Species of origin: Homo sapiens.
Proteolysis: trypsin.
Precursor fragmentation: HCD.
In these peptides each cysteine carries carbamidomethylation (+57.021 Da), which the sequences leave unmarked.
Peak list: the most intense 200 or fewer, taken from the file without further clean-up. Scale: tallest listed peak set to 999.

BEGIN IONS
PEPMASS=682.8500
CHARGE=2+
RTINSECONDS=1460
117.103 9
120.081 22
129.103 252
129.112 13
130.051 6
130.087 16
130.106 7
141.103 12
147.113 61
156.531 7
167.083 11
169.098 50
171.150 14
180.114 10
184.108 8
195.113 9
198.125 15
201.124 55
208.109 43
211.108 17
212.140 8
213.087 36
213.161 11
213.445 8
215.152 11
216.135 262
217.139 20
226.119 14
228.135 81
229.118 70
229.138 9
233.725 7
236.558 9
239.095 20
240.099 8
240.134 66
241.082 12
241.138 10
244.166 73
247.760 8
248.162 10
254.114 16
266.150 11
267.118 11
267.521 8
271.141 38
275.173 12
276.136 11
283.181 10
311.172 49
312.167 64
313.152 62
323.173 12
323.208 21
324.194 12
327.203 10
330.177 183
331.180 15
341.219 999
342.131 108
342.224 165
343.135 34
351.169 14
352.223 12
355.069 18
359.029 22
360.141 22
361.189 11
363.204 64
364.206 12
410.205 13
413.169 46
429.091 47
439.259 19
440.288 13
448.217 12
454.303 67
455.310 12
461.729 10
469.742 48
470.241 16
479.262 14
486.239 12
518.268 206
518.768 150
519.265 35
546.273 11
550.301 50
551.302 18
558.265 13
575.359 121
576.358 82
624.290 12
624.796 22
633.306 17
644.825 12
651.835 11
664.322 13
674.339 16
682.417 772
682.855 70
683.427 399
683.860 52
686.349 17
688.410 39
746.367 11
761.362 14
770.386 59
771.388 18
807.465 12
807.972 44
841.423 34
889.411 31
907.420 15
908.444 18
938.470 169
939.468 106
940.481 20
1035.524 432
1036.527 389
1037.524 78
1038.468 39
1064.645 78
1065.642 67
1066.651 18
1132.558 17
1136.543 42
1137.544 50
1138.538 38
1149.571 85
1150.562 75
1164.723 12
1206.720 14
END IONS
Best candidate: SKNPPAGYFQQK 99%
Mods: none; Elemental formula: C62H93N17O18; Theoretical neutral mass: 1363.6884 Da; Mass error: -2.2 ppm; Intensity explained: 39%; Cleavages seen: 8 of 11; Neutral mass: 1363.685 Da; Order taken from the database: S1-K2, G7-Y8, F9-Q10
Fragment matches:
120.081,F immonium
129.103,y1-H2O
130.087,y1-NH3
147.113,y1
198.125,b2-H2O
216.135,b2
217.139,b2 13C
226.119,int PAG
266.150,int PPA
275.173,y2
312.167,b3-H2O
313.152,b3-NH3
323.173,int PPAG
330.177,b3
331.180,b3 13C
410.205,b4-NH3
469.742,y8(2+)
470.241,y8(2+) 13C
486.239,int PPAGY
518.268,y9(2+)
518.768,y9(2+) 13C
519.265,y9(2+) 13C2
550.301,y4
551.302,y4 13C
633.306,int PPAGYF
674.339,precursor-NH3(2+)
682.855,precursor(2+)
770.386,y6
771.388,y6 13C
841.423,y7
938.470,y8
939.468,y8 13C
1035.524,y9
1036.527,y9 13C
1037.524,y9 13C2
1132.558,y10-NH3
1149.571,y10